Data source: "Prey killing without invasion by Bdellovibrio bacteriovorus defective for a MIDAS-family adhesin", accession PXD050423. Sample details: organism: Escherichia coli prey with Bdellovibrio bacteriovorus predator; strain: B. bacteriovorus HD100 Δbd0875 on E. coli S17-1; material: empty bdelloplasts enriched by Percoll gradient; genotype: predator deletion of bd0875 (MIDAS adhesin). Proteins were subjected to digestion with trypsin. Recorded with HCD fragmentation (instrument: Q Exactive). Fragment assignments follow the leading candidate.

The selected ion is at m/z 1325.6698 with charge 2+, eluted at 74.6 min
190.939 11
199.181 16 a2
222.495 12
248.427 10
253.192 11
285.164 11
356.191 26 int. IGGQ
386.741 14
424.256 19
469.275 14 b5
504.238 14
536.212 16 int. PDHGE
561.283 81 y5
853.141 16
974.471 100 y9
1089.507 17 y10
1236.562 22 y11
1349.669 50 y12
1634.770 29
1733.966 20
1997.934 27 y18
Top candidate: LIGGQIAPDHGEILFDGENIPAMSR
Confidence: high, 90%
Other candidates: nothing close
Modifications: none
Mass error: +1.1 ppm
Share of listed intensity explained: 69%
Bond coverage: 7 of 24
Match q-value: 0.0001
Observed mass: 2649.325 Da
Order not fixed by the main ion series: L1-Q5, I6-A7, P8-I13, G17-I20, P21-R25